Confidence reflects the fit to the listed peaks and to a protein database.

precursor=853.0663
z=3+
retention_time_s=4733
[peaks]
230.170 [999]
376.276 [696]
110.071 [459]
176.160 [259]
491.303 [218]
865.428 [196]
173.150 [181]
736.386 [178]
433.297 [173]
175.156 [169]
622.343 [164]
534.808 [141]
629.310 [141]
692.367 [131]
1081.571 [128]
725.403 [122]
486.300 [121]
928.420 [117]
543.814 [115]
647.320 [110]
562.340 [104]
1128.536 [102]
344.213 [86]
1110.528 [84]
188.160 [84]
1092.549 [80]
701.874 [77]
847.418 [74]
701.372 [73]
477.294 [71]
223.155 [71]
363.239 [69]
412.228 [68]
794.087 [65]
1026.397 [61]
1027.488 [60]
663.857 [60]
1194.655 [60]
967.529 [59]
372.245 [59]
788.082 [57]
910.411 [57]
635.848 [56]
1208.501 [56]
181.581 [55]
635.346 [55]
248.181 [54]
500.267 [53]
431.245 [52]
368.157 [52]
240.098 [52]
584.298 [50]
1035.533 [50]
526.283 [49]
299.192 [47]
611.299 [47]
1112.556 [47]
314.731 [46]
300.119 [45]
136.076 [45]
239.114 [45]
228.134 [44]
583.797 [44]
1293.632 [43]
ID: (+229.16)-S(+79.97)K(+229.16)S(+79.97)LDDSNGGIENMDK(+229.16)
Confidence: favoured, 75%
Other candidates: (+229.16)-S(+79.97)K(+229.16)SLDDS(+79.97)NGGIENMDK(+229.16), outside chance, 20%
The peaks do not settle the modification site.
Peaks accounted for for the leading candidate: 228.134: internal GGI | 230.170: tag ion | 376.276: y1 | 412.228: b3-H3PO4++ | 491.303: y2 | 526.283: b5-H3PO4++ | 583.797: b6-H3PO4++ | 584.298: b6-H3PO4++ isotope | 622.343: y3 | 647.320: y10++ | 736.386: y4 | 847.418: y5-H2O | 865.428: y5 | 1035.533: y7 | 1092.549: y8 | 1293.632: y10

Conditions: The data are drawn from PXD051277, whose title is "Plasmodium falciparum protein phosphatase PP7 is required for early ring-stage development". The material is from Plasmodium falciparum 3D7. The sample: strain: 3D7 DiCre PP7-HA:loxP; material: schizonts (saponin-lysed parasite pellet); medium: RPMI 1640 with Albumax II in human erythrocytes; extract: SMOAC phosphopeptide enrichment, basic reversed-phase fractionation; tmt channels: vehicle (DMSO) vs rapamycin-induced PP7 disruption, 5 each; fraction: fraction 4. Proteolysis was carried out with trypsin. These are HCD spectra acquired on Orbitrap Eclipse.